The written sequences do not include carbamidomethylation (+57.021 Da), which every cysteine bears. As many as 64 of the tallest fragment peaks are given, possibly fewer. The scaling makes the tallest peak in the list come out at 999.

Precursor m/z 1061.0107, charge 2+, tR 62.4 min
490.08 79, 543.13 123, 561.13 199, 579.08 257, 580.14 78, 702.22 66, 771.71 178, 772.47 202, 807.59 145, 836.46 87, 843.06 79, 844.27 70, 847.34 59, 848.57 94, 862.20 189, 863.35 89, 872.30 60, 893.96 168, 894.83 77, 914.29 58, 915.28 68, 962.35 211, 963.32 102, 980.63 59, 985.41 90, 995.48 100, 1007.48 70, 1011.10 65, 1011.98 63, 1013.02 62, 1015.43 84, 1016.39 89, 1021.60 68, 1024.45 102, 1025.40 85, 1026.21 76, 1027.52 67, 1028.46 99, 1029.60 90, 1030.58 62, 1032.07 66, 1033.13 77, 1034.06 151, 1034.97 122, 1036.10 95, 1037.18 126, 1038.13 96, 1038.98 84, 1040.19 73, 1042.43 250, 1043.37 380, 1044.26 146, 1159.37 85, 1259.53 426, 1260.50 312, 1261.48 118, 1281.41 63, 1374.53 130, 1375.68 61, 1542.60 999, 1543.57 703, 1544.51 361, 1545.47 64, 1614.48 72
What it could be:
- SSFDAAPADPTVDLNMQLTK: 0.90
Modifications: none; Formula: C91H145N23O33S; Monoisotopic mass: 2120.0096 Da; Mass error: -1.3 ppm; Intensity explained: 49%; Bond coverage: 7 of 19; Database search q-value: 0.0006; Neutral mass: 2120.007 Da; Residues whose order the peaks leave open: S1-D4, P7-A8, P10-V12, L14-K20
Annotation:
847.34: y7
962.35: y8
1259.53: y11
1374.53: y12
1542.60: y14
771.71: y14++
807.59: y15++
843.06: y16++
579.08: b6
862.20: b9
1159.37: b12
490.08: b5-H2O
561.13: b6-H2O
1614.48: b16-H2O
580.14: b6 13C
863.35: b9 13C
963.32: y8 13C
1260.50: y11 13C
1375.68: y12 13C
1543.57: y14 13C

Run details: The sample was digested using trypsin. Fragmented using CID. Fragment m/z values are accurate only to about 0.5.